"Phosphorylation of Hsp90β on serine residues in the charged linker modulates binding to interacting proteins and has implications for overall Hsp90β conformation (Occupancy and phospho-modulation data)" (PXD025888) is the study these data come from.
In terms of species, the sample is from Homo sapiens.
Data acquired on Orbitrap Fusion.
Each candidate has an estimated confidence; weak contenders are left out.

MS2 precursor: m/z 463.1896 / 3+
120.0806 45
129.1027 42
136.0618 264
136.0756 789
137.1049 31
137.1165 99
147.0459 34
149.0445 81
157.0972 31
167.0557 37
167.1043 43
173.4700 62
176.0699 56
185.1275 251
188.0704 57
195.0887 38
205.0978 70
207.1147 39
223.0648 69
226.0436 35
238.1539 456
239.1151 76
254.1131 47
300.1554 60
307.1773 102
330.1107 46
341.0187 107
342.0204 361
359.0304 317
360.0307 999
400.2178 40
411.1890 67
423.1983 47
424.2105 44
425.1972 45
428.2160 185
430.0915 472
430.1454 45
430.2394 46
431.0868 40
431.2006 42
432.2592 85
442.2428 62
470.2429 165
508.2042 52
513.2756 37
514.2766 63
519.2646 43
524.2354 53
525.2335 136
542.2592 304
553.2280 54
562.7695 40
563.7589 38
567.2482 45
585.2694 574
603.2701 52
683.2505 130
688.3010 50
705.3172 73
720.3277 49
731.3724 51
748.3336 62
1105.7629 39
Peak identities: {"Imm-Y": 136.0756, "y1": 185.1275, "b2": 238.1539, "y2": 300.1554, "b3-H3PO4": 307.1773, "y3-NH3": 411.1890, "y3": 428.2160, "b4-H3PO4": 470.2429, "y4-H2O": 524.2354, "y4-NH3": 525.2335, "y4": 542.2592, "b9-H3PO4(2+)": 553.2280, "b5-H3PO4": 585.2694, "b5": 683.2505, "y5-NH3": 688.3010, "y5": 705.3172, "b6-H3PO4": 748.3336}
Putative IDs:
1. R(+10.01)AS(+79.97)YDYNQDR(+10.01) (confidence 99%)
PTMs: a heavy SILAC label on R1, phosphorylation on S3 and a heavy SILAC label on R10 | Elemental formula: C41[13C]12H79N10[15N]8O23P | Theoretical neutral mass: 1386.5468 Da | Mass error: +0.1 ppm | Backbone bonds with an ion: 6 of 9 | From protein: Msx2-interacting protein (SPEN, Q96T58) | Position in protein: 621-630 | Taxon: Homo sapiens | Observed mass: 1386.547 Da | Order not fixed by the main ion series: R1-A2, S3-D5